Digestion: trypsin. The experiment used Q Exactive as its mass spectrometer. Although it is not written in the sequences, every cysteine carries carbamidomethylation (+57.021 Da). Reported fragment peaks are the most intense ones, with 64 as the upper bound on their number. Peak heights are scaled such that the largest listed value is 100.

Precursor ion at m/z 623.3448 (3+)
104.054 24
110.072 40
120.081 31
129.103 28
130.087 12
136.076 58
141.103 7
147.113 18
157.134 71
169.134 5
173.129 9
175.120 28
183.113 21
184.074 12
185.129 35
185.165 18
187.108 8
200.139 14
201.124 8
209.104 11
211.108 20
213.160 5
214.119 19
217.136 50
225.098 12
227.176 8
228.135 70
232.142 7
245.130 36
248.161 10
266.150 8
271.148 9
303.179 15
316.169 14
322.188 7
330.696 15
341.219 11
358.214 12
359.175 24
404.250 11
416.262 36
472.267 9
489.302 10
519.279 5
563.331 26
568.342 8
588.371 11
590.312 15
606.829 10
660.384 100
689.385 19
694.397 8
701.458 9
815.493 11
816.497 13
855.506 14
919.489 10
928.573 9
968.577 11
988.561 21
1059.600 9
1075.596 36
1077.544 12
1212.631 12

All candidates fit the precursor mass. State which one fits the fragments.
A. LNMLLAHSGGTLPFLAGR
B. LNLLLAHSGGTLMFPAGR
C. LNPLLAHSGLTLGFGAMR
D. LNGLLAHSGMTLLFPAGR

Option A. How many b and y ions does each candidate match? 13 for A, 5 for B, 2 for C and 6 for D.

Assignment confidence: 0.99
Peak annotations:
104.054,immonium M
110.072,immonium H
120.081,immonium F
157.134,LA-28 internal
175.120,y1
185.129,LA internal
200.139,a2
209.104,AH internal
211.108,b2-17
217.136,PF-28 internal
225.098,HS internal
227.176,LL internal
228.135,b2
232.142,y2
245.130,PF internal
303.179,y3
322.188,LAH internal
330.696,y6(2+)
358.214,MLL internal
359.175,b3
416.262,y4
472.267,b4
563.331,y5
606.829,y12(2+)
660.384,y6
919.489,b9-18
988.561,y10
1075.596,y11
1077.544,b11-18